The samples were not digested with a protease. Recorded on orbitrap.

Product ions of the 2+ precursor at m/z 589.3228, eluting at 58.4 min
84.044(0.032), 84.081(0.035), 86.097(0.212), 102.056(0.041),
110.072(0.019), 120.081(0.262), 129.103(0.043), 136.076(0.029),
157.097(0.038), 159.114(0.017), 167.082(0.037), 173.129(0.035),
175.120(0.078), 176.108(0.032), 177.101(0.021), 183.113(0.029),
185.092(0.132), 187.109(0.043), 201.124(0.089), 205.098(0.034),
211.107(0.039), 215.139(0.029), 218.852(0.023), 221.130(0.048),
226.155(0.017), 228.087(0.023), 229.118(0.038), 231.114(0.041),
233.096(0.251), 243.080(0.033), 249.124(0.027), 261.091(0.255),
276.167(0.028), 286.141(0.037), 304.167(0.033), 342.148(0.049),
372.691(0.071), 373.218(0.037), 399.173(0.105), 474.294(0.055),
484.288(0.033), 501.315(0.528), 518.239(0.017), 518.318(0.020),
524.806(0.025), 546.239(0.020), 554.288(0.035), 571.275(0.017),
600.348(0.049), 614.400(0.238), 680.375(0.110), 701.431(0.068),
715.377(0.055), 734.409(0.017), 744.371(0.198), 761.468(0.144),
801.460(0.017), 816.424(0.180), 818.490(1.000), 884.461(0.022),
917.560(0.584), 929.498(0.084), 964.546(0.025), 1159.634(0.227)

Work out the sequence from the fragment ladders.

The precursor ion (m/z 589.3228, charge 2+) has a neutral mass of 1176.631 Da.

y ladder (C-terminus first), start = water + proton (19.018):
y1 175.120: +156.102 = R
y2 276.167: +101.047 = T
y4 501.315: +225.148 = a gap (could be K + P, in either order)
y5 614.400: +113.085 = L/I
y6 761.468: +147.068 = F
y7 818.490: +57.022 = G
y8 917.560: +99.070 = V
Last y ion to whole peptide (MH+): 260.08 = a gap (could be E + M, in either order)

That gives (260.08 Da)VGFL(225.148 Da)TR; these steps do not settle the rest. Any L could be I.

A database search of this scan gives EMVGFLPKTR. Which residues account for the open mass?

260.08 Da is EM, whose residues add up to 260.083.
225.148 Da is PK, whose residues add up to 225.148.
Whole peptide: calculated 1176.633 Da, measured 1176.631.

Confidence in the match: 99%
Peak annotations: 818.490 y7, 917.560 y8, 501.315 y4, 120.081 immonium F, 261.091 b2, 233.096 a2, 614.400 y5, 86.097 immonium L/I, 761.468 y6, 399.173 b4-H2O, 175.120 y1, 342.148 b3-H2O, 129.103 int VG-CO, 102.056 a1, 157.097 int VG, 84.081 immonium K-NH3, 205.098 int GF, 304.167 int VGF, 484.288 y4-NH3, 243.080 b2-H2O, 84.044 immonium E-H2O, 276.167 y2, 524.806 y9++, 177.101 int GF-CO, 546.239 b5-H2O, 801.460 y7-NH3, 226.155 int PK